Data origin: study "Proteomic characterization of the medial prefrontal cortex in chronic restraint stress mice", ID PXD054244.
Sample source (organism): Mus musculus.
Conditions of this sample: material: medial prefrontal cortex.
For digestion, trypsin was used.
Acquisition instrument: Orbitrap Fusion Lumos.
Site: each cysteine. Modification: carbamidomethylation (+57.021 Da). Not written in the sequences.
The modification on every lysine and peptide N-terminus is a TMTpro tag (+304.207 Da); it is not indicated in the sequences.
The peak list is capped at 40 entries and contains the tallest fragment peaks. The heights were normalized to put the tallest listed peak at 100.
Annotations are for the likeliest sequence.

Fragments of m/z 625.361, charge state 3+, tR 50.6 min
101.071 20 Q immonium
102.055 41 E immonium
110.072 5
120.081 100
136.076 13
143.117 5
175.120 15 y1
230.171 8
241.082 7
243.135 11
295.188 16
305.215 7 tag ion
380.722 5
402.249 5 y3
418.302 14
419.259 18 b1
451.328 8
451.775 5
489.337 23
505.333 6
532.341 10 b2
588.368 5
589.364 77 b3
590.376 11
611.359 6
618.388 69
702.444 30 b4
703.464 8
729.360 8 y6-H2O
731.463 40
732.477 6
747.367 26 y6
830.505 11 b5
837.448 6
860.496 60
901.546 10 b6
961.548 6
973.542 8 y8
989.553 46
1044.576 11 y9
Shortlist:
* NLGLQALLESEQVR (prob. 0.99)
Modified residues: only the fixed ones
Explained intensity: 38%
Bond coverage: 9 of 13
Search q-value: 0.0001
Protein match: A-kinase anchor protein 9 (Akap9, Q70FJ1)
Protein positions: 3186-3199
Species: Mus musculus
Observed mass: 1873.061 Da
Stretches of unproven order: E9-E11, Q12-V13